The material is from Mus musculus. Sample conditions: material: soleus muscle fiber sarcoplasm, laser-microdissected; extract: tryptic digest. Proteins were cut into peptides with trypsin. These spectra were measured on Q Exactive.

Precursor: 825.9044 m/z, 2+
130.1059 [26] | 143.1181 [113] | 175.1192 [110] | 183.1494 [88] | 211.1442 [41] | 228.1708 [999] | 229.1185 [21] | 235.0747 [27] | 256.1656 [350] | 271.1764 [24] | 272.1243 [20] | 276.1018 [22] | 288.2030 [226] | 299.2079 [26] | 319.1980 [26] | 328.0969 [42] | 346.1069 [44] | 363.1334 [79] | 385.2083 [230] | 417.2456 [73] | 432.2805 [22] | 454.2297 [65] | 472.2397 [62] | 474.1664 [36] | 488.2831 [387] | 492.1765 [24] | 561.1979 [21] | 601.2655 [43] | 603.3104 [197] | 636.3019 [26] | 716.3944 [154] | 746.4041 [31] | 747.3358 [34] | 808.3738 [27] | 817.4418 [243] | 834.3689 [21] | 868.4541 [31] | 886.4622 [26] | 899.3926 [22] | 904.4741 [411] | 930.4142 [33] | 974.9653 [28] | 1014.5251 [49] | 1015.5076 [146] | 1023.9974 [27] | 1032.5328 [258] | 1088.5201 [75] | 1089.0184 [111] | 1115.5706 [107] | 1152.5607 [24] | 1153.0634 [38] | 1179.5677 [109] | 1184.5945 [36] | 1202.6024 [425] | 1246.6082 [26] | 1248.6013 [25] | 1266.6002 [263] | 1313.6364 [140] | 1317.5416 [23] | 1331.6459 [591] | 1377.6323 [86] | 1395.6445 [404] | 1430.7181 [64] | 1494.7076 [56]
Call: [+57.0215]-VVESM[+15.9949]QSTLDAEIR (confidence 80%) / none of these (confidence 20%)
Measured neutral mass: 1649.794 Da
Annotation:
130.1059 [26] = unassigned | 143.1181 [113] = unassigned | 175.1192 [110] = y1 | 183.1494 [88] = unassigned | 211.1442 [41] = unassigned | 228.1708 [999] = a2 | 229.1185 [21] = internal VE | 235.0747 [27] = internal SM[+15.9949] | 256.1656 [350] = b2 | 271.1764 [24] = y2-NH3 | 272.1243 [20] = unassigned | 276.1018 [22] = internal M[+15.9949]Q | 288.2030 [226] = y2 | 299.2079 [26] = unassigned | 319.1980 [26] = unassigned | 328.0969 [42] = unassigned | 346.1069 [44] = unassigned | 363.1334 [79] = internal SM[+15.9949]Q | 385.2083 [230] = b3 | 417.2456 [73] = y3 | 432.2805 [22] = unassigned | 454.2297 [65] = b4-H2O | 472.2397 [62] = b4 | 474.1664 [36] = unassigned | 488.2831 [387] = y4 | 492.1765 [24] = internal ESM[+15.9949]Q | 561.1979 [21] = unassigned | 601.2655 [43] = b5-H2O | 603.3104 [197] = y5 | 636.3019 [26] = unassigned | 716.3944 [154] = y6 | 746.4041 [31] = unassigned | 747.3358 [34] = b6 | 808.3738 [27] = unassigned | 817.4418 [243] = y7 | 834.3689 [21] = b7 | 868.4541 [31] = unassigned | 886.4622 [26] = y8-H2O | 899.3926 [22] = unassigned | 904.4741 [411] = y8 | 930.4142 [33] = unassigned | 974.9653 [28] = unassigned | 1014.5251 [49] = y9-H2O | 1015.5076 [146] = y9-NH3 | 1023.9974 [27] = unassigned | 1032.5328 [258] = y9 | 1088.5201 [75] = unassigned | 1089.0184 [111] = unassigned | 1115.5706 [107] = y10-CH4SO | 1152.5607 [24] = unassigned | 1153.0634 [38] = unassigned | 1179.5677 [109] = y10 | 1184.5945 [36] = unassigned | 1202.6024 [425] = y11-CH4SO | 1246.6082 [26] = unassigned | 1248.6013 [25] = unassigned | 1266.6002 [263] = y11 | 1313.6364 [140] = unassigned | 1317.5416 [23] = unassigned | 1331.6459 [591] = y12-CH4SO | 1377.6323 [86] = y12-H2O | 1395.6445 [404] = y12 | 1430.7181 [64] = y13-CH4SO | 1494.7076 [56] = y13